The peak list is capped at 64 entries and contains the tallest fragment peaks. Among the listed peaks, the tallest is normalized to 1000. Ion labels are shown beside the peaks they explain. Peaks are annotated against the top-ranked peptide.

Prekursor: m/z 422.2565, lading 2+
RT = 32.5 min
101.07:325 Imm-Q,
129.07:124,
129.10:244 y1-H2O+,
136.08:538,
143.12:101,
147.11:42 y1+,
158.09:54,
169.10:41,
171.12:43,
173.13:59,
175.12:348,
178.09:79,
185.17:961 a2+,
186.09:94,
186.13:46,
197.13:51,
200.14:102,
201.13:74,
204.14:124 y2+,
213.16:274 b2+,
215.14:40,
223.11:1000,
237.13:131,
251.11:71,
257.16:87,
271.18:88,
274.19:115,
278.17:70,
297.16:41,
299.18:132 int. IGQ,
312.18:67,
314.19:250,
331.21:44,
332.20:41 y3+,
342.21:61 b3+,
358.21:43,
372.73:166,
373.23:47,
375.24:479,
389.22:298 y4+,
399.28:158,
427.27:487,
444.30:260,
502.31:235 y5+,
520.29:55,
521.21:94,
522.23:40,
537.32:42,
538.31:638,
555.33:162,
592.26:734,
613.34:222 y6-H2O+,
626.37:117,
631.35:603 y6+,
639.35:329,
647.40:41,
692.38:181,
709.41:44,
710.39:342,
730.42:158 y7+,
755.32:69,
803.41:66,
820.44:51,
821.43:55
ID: LVEIGQGK
P(correct): 0.99
Close rivals: none found
Modified residues: none
Chemical formula: C37H66N10O12
Calculated monoisotopic mass: 842.4862 Da
Share of listed intensity explained: 31%
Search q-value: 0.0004
Neutral mass: 842.498 Da
Residues the ladder does not order: none
Likely co-fragmented peptide: KGAGIQATYTVR [z=3] - y1+ 175.12, b2+ 186.13, b3+ 257.16, y2+ 274.19, b4+ 314.19, y3+ 375.24, b5+ 427.27, y4+ 538.31, b6+ 555.33, b7+ 626.37, y5+ 639.35, y6+ 710.39

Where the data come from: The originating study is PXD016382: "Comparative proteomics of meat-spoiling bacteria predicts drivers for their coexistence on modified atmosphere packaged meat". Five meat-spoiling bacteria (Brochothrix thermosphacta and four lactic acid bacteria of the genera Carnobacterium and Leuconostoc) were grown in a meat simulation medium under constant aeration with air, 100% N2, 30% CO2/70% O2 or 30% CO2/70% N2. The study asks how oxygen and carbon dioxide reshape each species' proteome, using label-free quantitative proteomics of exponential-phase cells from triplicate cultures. The sample: material: bacterial cells; medium: meat simulation medium; time: exponential growth phase. The proteins underwent trypsin digestion. Run on Q Exactive HF-X, fragmented with HCD.